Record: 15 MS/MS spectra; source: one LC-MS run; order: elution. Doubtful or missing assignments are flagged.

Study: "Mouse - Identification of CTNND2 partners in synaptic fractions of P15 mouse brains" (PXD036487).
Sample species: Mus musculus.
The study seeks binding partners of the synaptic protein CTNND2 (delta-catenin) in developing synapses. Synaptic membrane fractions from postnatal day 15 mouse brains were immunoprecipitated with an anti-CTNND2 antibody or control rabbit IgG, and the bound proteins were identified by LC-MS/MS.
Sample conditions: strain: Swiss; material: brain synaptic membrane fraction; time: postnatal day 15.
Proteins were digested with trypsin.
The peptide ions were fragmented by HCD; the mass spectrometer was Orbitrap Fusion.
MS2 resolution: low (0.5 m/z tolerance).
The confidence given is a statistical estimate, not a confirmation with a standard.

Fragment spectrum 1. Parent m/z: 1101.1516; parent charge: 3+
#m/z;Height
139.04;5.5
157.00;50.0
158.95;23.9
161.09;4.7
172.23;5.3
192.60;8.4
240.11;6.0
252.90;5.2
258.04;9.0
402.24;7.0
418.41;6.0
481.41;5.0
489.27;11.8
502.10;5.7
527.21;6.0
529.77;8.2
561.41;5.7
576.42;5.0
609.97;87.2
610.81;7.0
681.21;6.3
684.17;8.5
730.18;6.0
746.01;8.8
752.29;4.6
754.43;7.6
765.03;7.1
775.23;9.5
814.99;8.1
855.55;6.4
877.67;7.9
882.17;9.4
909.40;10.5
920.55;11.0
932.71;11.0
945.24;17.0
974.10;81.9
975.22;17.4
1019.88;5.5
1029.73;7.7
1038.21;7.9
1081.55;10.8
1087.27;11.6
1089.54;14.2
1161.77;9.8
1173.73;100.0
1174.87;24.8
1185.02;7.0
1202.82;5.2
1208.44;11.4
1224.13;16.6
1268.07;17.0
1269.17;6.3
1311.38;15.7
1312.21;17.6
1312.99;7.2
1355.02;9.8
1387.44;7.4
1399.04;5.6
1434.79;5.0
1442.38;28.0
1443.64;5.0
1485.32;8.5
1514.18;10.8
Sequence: TSSGSSSSSSTPSSQPSSQGGSQPGSQAGSSERSR [probable, 90%]
Fragment assignments: y1-H2O (157.00) | a2 (161.09) | b3-H2O (258.04) | b5-H2O (402.24) | y3 (418.41) | b6-H2O or y9++ (489.27) | y11++ (561.41) | y12++ (609.97) | b8 (681.21) | y15++ (746.01) | b10 (855.55) | y18++ (882.17) | y29+++ (932.71) | y20++ (974.10) | y21++ (1038.21) | y22++ (1081.55) | y24++ (1173.73) | y25++ (1224.13) | y26++ (1268.07) | y27++ (1311.38) | y28++ (1355.02) | y31++ (1485.32)

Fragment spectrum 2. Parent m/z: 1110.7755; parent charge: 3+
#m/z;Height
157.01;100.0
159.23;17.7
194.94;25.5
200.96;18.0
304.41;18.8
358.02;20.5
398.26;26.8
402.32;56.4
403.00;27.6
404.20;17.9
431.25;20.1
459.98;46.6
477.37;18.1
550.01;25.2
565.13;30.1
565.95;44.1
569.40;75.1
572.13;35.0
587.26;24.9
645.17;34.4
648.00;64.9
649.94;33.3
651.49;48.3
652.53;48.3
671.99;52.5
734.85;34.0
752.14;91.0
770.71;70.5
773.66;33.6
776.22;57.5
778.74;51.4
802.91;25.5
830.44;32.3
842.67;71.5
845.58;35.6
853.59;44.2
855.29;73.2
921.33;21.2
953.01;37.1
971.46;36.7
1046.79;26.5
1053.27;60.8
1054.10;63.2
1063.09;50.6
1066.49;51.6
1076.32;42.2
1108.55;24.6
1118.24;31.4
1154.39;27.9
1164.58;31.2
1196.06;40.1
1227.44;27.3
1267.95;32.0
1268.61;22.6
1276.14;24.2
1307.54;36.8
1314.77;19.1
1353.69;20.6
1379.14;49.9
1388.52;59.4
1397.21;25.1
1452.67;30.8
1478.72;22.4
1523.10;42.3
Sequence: not identified

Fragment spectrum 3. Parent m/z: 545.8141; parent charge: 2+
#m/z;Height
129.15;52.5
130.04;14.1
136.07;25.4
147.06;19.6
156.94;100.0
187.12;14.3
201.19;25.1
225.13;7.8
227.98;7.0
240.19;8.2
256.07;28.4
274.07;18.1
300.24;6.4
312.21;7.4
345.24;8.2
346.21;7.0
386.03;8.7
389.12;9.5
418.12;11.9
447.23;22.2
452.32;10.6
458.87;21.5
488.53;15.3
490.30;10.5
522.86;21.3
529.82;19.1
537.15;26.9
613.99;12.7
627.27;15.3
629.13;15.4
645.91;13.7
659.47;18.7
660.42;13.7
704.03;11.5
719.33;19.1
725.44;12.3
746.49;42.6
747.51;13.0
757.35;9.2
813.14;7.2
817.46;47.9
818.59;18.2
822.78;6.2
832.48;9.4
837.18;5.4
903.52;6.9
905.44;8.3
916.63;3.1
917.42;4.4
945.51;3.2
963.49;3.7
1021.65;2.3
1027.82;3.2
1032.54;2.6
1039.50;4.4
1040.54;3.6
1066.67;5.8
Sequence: SSVASLVGRSK [probable, 95%]
Fragment assignments: y1-H2O (129.15) | y1 or a2 (147.06) | b2-H2O (156.94) | b3-H2O (256.07) | b3 (274.07) | b4 (345.24) | y4 (447.23) | y9++ (458.87) | y6 (659.47) | y7 (746.49) | y7 iso1 (747.51) | y8 (817.46) | y8 iso1 (818.59)

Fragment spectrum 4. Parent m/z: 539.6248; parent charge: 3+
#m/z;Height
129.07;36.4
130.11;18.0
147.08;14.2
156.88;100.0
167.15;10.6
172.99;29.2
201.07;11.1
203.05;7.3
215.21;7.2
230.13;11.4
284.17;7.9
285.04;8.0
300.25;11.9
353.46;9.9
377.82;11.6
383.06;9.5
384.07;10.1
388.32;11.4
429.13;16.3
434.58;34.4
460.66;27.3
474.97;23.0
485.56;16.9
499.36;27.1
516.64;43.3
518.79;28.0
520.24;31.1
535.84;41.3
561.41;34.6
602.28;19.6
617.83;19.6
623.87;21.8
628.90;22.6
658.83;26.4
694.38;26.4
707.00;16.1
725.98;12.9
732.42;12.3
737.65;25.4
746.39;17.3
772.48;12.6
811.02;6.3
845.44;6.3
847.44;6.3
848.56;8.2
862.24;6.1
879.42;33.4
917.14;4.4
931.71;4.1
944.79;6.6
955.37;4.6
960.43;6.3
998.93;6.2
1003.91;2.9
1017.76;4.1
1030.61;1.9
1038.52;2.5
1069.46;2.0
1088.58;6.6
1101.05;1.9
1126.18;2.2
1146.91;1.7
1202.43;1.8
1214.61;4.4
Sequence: TQSVLKDVGAEERGK [probable, 90%]
Fragment assignments: y1-H2O (129.07) | y1 (147.08) | b2 (230.13) | b3-NH3 (300.25) | b7-H2O++ (377.82) | a4 (388.32) | y12+++ (434.58) | y10-H2O++ (535.84) | y13++ (694.38) | y7 (746.39) | b7 (772.48) | y8 (845.44) | y9 (960.43) | y10 (1088.58)

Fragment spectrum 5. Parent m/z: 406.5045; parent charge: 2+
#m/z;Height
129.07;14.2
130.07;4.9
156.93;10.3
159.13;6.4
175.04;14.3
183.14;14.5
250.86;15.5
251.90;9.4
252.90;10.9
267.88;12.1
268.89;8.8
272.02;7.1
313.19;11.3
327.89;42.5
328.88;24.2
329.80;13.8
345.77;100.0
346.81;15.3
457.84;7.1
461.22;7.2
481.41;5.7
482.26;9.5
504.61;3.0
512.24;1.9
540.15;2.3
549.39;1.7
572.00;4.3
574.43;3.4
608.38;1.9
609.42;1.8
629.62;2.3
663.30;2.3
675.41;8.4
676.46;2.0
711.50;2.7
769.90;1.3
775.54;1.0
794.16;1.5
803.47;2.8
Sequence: unknown

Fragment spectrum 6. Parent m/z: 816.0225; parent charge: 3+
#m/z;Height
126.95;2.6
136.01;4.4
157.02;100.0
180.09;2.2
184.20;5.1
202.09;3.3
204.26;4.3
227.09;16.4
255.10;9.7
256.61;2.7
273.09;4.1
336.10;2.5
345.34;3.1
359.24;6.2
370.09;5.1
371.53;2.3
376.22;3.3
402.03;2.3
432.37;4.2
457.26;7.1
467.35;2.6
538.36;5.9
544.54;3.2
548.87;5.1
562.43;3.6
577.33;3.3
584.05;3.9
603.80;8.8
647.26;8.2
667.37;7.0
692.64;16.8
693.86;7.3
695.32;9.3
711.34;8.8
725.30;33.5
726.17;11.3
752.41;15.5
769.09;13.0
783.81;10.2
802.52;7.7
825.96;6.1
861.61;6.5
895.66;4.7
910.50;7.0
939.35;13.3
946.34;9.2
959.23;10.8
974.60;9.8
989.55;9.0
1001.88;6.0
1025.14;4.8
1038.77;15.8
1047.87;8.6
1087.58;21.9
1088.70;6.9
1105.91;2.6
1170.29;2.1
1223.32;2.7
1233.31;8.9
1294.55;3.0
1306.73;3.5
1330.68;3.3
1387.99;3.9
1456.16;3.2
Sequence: unidentified

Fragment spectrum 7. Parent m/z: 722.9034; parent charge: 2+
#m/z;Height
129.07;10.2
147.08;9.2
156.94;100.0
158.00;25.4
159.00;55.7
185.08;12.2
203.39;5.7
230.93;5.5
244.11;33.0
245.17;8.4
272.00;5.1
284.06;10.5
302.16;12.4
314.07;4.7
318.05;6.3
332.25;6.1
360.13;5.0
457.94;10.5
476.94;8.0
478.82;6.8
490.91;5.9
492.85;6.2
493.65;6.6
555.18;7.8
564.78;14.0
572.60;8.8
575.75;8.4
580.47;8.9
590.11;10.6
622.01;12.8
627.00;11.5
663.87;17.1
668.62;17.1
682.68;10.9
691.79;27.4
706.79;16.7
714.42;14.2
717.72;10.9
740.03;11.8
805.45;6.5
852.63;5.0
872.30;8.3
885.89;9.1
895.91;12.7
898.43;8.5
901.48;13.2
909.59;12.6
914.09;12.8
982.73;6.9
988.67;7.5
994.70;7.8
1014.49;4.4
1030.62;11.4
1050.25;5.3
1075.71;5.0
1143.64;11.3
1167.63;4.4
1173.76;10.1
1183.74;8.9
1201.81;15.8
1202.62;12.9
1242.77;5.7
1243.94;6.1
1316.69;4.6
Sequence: TTVIEGRITETPK [probable, 95%]
Fragment assignments: y1-H2O (129.07) | y1 (147.08) | b2-H2O (185.08) | y2 (244.11) | b3-H2O (284.06) | b3 (302.16) | y10++ (572.60) | y11++ (622.01) | b8-H2O (852.63) | y8 (901.48) | y9 (1030.62) | y10 (1143.64) | y11 (1242.77)

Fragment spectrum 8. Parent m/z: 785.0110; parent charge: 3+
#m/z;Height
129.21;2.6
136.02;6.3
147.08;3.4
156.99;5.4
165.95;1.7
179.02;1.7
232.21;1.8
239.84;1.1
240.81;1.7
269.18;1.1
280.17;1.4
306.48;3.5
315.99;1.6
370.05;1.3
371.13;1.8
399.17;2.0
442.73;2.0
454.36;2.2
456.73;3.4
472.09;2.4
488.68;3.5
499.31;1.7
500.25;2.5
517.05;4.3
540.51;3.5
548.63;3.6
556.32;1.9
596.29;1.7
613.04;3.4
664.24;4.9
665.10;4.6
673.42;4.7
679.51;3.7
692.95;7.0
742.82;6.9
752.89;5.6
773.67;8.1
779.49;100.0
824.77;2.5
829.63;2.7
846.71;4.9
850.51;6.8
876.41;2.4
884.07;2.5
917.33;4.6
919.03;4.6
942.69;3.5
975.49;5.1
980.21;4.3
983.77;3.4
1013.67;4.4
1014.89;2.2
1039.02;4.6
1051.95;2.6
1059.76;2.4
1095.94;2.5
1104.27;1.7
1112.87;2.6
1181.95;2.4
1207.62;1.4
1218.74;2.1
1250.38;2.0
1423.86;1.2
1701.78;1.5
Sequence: unknown

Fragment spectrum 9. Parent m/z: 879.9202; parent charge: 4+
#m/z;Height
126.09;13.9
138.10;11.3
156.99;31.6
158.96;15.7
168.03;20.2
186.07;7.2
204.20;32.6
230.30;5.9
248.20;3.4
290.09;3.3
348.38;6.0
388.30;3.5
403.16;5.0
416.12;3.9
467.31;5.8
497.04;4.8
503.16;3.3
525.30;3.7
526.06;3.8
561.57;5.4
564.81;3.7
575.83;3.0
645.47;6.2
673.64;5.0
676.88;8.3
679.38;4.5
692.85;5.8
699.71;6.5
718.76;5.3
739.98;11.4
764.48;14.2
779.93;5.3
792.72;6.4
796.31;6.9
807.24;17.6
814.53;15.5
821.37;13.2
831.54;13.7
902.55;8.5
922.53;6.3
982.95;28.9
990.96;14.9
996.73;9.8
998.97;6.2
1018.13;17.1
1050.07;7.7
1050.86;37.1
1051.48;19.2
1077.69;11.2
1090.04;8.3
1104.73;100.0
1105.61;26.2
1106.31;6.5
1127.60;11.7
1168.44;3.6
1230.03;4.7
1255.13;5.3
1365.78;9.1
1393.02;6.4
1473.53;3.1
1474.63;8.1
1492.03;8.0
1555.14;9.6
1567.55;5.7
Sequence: no reliable match

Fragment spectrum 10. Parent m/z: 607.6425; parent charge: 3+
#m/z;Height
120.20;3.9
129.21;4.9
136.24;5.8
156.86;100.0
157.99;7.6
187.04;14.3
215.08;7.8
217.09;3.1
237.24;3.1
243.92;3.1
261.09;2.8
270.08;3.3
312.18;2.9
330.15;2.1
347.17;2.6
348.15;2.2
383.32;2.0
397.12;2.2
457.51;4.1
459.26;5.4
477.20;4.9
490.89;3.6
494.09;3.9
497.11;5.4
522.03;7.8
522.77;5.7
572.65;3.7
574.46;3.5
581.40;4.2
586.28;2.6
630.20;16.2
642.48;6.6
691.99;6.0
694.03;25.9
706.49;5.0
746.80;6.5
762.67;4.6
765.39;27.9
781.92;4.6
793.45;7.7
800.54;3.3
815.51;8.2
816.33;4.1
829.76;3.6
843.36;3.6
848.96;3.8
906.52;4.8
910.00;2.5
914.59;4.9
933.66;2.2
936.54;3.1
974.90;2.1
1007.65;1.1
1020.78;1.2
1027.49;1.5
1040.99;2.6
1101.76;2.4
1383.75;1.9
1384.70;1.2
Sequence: no reliable match

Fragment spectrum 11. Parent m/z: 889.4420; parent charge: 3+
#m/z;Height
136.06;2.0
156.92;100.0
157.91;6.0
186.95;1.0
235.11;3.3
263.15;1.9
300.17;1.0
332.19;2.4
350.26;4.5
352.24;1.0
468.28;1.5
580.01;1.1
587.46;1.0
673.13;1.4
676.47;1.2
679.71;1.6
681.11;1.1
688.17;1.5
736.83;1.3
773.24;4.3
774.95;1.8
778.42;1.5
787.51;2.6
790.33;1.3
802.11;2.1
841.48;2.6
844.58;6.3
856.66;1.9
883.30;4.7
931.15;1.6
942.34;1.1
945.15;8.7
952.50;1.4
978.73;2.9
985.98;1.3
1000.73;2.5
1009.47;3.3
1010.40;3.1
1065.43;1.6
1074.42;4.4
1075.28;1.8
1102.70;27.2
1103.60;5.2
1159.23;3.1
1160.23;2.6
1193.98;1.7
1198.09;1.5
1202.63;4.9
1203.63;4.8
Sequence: VYSLGEENSTNNSTGQSRAVIAAAAR [probable, 90%]
Fragment assignments: imm Y (136.06) | y1-H2O (156.92) | a2 (235.11) | b3-H2O (332.19) | b3 (350.26) | y23+++ (773.24) | b16++ (841.48) | y17++ (844.58) | y19++ (945.15) | y20-H2O++ (1000.73) | y20++ (1009.47) | y21++ (1074.42) | y22++ (1102.70) | y23++ (1159.23)

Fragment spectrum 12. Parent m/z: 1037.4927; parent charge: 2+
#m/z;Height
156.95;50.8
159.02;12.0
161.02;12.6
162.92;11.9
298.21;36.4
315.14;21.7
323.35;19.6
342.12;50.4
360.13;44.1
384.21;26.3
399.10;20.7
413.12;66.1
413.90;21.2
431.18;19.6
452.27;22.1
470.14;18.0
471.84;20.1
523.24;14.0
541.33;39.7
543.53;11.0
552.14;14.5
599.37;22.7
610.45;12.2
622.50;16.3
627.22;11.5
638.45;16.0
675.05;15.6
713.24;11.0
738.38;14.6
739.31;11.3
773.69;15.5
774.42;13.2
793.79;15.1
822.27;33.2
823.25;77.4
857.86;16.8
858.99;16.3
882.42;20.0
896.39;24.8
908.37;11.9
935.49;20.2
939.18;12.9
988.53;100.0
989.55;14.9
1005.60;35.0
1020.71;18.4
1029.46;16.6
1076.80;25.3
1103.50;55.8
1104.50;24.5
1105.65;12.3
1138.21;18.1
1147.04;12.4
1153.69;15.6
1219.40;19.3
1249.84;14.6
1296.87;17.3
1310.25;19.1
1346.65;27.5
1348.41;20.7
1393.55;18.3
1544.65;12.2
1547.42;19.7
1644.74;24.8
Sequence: unknown

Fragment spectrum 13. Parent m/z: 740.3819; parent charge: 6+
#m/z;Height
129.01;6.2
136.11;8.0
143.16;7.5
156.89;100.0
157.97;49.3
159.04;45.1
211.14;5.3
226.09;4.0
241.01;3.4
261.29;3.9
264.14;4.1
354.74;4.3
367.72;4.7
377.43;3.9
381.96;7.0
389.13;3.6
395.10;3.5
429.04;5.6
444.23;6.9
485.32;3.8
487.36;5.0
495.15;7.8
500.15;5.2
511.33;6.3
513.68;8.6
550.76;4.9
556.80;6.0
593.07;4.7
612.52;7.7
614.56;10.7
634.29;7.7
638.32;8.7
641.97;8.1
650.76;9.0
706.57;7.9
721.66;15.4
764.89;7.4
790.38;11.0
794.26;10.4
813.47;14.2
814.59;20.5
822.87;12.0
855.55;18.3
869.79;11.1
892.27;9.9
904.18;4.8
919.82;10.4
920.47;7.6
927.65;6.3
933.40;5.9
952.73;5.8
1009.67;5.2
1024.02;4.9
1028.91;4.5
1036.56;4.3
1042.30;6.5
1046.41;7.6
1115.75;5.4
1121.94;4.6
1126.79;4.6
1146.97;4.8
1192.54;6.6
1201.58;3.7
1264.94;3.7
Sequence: no peptide assigned

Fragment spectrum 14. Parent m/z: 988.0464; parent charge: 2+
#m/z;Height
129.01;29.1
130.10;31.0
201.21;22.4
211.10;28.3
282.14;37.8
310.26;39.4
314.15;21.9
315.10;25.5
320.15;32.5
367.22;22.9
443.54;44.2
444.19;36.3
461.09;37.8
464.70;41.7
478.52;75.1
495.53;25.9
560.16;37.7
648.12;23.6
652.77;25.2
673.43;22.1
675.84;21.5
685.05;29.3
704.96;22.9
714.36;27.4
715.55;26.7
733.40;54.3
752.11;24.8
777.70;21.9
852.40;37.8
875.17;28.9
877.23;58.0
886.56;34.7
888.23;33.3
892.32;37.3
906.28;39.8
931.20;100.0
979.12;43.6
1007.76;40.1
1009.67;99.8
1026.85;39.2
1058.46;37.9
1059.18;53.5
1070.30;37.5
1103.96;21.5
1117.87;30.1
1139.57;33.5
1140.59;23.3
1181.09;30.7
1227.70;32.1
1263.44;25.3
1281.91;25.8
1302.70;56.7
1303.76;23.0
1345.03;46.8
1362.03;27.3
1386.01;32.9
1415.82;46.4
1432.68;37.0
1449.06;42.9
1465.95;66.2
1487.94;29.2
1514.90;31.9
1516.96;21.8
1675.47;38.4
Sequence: (ac)-ASLLQSERVLYLVQGEK [secure, 99%]
Fragment assignments: y1-H2O (129.01) | b2 (201.21) | b3 (314.15) | y3-H2O (315.10) | y4 (461.09) | y5 (560.16) | y6 (673.43) | y15++ (888.23) | parent-H2O++ (979.12) | b10 (1139.57) | b10 iso1 (1140.59) | b11 (1302.70) | b11 iso1 (1303.76) | b12 (1415.82) | b13 (1514.90)

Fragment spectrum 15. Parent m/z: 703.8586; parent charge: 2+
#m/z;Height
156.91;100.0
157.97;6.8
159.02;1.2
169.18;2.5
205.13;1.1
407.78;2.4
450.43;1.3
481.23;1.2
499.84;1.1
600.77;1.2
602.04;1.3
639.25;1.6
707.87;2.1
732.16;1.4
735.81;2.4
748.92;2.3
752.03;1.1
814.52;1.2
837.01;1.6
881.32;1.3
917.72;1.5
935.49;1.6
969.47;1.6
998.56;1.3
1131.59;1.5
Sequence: QFPVWNYVPEK [favoured, 80%]; GAFPVSFVHFIAD [outside chance, 10%]
Fragment assignments (first sequence): none